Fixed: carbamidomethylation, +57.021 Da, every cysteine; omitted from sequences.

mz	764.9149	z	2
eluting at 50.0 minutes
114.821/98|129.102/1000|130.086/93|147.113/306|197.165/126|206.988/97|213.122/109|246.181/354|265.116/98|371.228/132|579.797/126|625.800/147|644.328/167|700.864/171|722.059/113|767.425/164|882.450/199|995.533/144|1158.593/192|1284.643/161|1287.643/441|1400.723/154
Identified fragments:
* 147.113 = y1 +K
* 246.181 = y2 +V
* 767.425 = y6
* 882.450 = y7 +D
* 995.533 = y8 +L
* 1158.593 = y9 +Y
* 579.797 = y9^2
* 1287.643 = y10 +E
* 644.328 = y10^2
* 1400.723 = y11 +I
* 700.864 = y11^2
* 371.228 = b3 +KIE
* 129.102 = y1-18
* 130.086 = y1-17
* 265.116 = int TY
Plausible peptides:
#1 KIEYLDKTYEVK 0.99
Modified residues: none
Elemental formula: C71H113N15O22
Calculated mass: 1527.8185 Da
Intensity explained: 81%
Bond coverage: 8 of 11
Protein match: Iron hydroxamate-binding lipoprotein (BATR1942_19455, A0ABM5M3R6)
Position in protein: 40-51
Taxon: Bacillus atrophaeus
Observed mass: 1527.815 Da
Order taken from the database: K7-E10

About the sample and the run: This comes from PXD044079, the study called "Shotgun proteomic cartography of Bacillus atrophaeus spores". Sample: Bacillus atrophaeus ATCC 9372. Digestion: trypsin. Analysis was carried out on Q Exactive HF.